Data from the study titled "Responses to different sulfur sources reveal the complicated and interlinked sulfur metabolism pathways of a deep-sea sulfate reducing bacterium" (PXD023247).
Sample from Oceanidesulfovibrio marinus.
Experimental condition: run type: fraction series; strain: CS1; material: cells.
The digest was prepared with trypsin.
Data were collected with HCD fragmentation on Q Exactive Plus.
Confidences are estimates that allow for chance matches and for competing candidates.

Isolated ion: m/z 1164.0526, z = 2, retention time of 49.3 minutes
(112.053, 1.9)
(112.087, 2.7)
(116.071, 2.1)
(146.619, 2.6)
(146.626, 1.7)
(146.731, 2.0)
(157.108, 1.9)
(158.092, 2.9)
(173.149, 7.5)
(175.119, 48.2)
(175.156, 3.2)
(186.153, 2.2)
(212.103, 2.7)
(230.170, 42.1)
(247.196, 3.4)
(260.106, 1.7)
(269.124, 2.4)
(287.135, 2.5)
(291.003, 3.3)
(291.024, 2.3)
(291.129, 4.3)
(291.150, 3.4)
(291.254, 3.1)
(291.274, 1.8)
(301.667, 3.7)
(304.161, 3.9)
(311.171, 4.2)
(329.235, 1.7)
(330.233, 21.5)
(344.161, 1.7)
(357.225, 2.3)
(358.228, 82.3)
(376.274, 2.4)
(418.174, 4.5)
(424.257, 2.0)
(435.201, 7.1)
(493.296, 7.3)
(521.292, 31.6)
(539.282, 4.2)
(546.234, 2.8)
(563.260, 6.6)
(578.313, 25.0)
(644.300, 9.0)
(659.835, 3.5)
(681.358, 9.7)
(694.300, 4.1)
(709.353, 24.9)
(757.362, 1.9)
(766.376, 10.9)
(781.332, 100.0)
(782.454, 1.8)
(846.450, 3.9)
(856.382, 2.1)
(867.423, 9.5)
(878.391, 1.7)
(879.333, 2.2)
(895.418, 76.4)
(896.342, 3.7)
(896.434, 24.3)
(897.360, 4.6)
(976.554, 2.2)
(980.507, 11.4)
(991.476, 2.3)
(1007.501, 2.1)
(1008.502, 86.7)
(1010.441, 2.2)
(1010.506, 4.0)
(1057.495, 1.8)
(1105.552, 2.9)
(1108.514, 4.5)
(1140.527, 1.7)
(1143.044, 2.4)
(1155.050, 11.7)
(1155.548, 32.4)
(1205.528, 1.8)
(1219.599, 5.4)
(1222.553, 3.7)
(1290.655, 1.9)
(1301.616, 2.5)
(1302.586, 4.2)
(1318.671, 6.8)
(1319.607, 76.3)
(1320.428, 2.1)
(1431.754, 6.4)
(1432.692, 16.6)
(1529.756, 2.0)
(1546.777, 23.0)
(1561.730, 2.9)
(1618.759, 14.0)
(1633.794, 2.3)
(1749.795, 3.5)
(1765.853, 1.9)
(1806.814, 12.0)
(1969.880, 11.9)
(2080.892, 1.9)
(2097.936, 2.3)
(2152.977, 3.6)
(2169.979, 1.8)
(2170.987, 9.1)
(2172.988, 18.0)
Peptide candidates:
- (+229.16)-QYGMGEIPNVIDSMQMER	near certain
Elemental formula: C95[13C]4H160N25[15N]O32S3 | Monoisotopic mass: 2326.0959 Da | Explained intensity: 84% | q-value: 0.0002 | Observed mass: 2326.091 Da | Stretches of unproven order: none
What each peak is: 781.332 (y6), 1008.502 (b7), 358.228 (b1), 895.418 (b6), 1319.607 (y11), 175.119 (y1), 230.170 (intact tag), 1155.548 (precursor-NH3 2+), 521.292 (b2), 578.313 (b3), 709.353 (b4), 1546.777 (b12), 330.233 (a1), 1432.692 (y12), 1618.759 (y14), 1806.814 (y16), 1969.880 (y17), 1155.050 (precursor-H2O 2+), 980.507 (a7), 766.376 (b5), 681.358 (a4), 867.423 (a6), 493.296 (a2), 435.201 (y3), 1318.671 (b10), 563.260 (y4), 1431.754 (b11), 1219.599 (b9), 1108.514 (y9), 418.174 (y3-NH3), 1302.586 (y11-NH3), 311.171 (PNV internal), 539.282 (PNVID internal), 694.300 (y5), 304.161 (y2), 1222.553 (y10), 2152.977 (b17), 1749.795 (y15), 1105.552 (b8), 1561.730 (y13), 158.092 (y1-NH3), 546.234 (y4-NH3), 212.103 (PN internal), 112.087 (immonium R-NH3), 287.135 (y2-NH3), 1633.794 (b13), 991.476 (b7-NH3), 879.333 (y7-NH3), 424.257 (IPNV internal), 1529.756 (b12-NH3), 157.108 (y1-H2O), 1205.528 (y10-NH3), 260.106 (MQ internal), 878.391 (b6-NH3)